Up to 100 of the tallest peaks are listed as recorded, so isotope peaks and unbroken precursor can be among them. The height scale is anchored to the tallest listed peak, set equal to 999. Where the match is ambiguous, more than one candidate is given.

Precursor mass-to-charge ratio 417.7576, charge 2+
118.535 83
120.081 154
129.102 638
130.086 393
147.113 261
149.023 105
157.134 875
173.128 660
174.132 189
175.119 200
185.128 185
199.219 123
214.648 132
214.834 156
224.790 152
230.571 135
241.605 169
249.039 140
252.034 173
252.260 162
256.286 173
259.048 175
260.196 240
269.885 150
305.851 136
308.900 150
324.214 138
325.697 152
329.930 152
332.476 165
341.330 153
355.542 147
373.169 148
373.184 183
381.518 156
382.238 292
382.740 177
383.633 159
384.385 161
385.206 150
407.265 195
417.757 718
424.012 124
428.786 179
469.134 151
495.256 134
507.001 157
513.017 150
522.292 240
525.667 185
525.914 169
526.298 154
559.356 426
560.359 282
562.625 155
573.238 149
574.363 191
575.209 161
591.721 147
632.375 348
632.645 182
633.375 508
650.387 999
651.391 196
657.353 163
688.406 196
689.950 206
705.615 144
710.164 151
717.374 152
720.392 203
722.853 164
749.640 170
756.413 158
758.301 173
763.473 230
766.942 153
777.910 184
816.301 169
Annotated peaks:
- y(1), 147.113
- y(2), 260.196
- y(3), 407.265
- y(4), 522.292
- y(5), 650.387
- y(5)++, 325.697
- y(6), 763.473
- y(6)++, 382.238
- b(2), 185.128
- b(6), 688.406
- y(1)-H2O, 129.102
- y(1)-NH3, 130.086
- y(5)-H2O, 632.375
- a(2), 157.134
- parent++, 417.757
- Imm-F, 120.081
- y(6)++ 13C, 382.740
- y(5) 13C, 651.391
Suggested sequence: ALKDFIK 0.99
Mods: none
Molecular formula: C40H67N9O10
Theoretical neutral mass: 833.5011 Da
Matched intensity: 37%
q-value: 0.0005
Protein match: Serine hydroxymethyltransferase (CHLRE_06g293950v5, A0A2K3DQH9)
Protein's organism: Chlamydomonas reinhardtii
Precursor neutral mass: 833.501 Da
Order not fixed by the main ion series: none

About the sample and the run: The sample analysed here came from Chlamydomonas reinhardtii. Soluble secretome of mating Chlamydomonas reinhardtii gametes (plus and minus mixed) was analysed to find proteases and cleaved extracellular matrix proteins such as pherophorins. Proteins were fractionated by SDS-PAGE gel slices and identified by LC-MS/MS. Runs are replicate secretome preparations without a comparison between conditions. The digesting enzyme was trypsin. Acquired on Orbitrap Fusion.